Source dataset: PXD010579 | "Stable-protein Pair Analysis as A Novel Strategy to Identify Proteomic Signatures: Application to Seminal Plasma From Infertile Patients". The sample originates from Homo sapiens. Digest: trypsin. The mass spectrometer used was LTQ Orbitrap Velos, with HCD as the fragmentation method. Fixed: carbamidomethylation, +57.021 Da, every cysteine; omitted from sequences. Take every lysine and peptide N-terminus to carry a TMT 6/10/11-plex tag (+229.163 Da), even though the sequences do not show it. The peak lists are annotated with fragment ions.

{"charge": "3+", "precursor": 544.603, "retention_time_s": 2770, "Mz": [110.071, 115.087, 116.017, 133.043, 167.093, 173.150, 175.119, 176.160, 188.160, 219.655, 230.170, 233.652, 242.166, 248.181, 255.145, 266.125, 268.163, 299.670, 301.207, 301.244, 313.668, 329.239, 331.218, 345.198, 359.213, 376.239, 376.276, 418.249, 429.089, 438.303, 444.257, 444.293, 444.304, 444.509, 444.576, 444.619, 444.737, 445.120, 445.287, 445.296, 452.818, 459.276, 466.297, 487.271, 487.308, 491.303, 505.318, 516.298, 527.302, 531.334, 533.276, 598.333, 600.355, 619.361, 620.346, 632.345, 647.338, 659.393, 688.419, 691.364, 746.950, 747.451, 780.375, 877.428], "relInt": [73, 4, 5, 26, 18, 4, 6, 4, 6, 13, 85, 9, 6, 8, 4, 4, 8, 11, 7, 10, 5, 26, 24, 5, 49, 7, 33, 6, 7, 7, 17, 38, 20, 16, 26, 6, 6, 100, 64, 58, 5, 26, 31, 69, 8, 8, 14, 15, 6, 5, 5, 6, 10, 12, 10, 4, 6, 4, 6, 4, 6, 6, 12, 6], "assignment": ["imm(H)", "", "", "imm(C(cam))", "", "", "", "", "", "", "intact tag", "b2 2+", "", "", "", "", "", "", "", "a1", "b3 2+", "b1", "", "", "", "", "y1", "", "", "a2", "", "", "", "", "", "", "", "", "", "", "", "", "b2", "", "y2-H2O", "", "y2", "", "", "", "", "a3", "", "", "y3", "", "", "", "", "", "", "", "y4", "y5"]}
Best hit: VHCEPCDEK
Estimated confidence: 99%
Modifications: only the fixed ones
Calculated mass: 1630.7849 Da
Matched intensity: 32%
Cleavages seen: 8 of 8
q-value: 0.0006
Source protein: Insulin-like growth factor-binding protein 5 (IGFBP5, P24593)
Termini: one end was not made by the enzyme
Order not fixed by the main ion series: none